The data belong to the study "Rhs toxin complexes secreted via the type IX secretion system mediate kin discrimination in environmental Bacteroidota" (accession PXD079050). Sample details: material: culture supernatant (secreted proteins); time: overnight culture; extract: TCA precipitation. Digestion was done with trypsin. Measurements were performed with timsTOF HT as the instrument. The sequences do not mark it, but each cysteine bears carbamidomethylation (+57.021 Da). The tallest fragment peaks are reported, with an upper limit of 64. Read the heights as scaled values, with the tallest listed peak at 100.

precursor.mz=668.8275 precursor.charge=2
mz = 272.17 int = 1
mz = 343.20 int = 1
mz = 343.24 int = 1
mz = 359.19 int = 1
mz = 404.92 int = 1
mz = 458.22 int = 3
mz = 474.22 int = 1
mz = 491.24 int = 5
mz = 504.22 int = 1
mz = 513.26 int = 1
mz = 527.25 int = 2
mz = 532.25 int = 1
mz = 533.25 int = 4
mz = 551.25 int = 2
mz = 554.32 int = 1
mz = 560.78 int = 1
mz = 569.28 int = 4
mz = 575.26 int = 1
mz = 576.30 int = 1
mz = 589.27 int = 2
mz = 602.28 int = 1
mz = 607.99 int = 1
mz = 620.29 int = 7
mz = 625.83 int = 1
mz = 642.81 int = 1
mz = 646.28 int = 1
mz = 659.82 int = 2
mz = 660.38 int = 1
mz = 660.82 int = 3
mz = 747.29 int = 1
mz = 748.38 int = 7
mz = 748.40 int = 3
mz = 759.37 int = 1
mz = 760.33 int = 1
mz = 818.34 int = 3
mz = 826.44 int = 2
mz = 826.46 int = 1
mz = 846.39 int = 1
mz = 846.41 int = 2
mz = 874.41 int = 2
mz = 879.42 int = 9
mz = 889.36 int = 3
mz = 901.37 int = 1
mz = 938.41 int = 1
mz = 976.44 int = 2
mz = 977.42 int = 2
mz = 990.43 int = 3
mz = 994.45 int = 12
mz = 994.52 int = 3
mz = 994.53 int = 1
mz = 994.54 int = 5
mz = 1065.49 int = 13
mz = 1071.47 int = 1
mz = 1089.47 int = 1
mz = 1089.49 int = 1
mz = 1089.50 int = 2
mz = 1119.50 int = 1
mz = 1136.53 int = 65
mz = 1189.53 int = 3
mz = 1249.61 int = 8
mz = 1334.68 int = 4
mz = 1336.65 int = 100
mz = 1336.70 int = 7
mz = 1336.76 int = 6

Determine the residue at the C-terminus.
Lysine, K.

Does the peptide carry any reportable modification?
Yes. Reportable: deamidation on N5.

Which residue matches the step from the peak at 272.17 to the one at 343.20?
Observed difference: 71.03. Matching residue: alanine (A). Residue mass: 71.04.

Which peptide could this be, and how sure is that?
SIAAN(+0.98)MKENETK - almost certain

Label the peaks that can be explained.
491.24 [y4]; 620.29 [y5]; 748.38 [y6]; 879.42 [y7]; 994.45 [y8]; 1065.49 [y9]; 533.25 [y9++]; 1136.53 [y10]; 1249.61 [y11]; 272.17 [b3]; 343.20 [b4]; 458.22 [b5]; 589.27 [b6]; 846.41 [b8]; 1089.49 [b10]; 359.19 [y3-H2O]; 474.22 [y4-NH3]; 602.28 [y5-H2O]; 976.44 [y8-H2O]; 977.42 [y8-NH3]; 1119.50 [y10-NH3]; 1071.47 [b10-H2O]; 659.82 [parent-H2O++]; 1336.65 [parent]; 504.22 [internal N(+0.98)MKE]

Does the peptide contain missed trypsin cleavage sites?
1 (after K7).

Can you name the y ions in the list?
y4, y5, y6, y7, y8, y9, y10 and y11.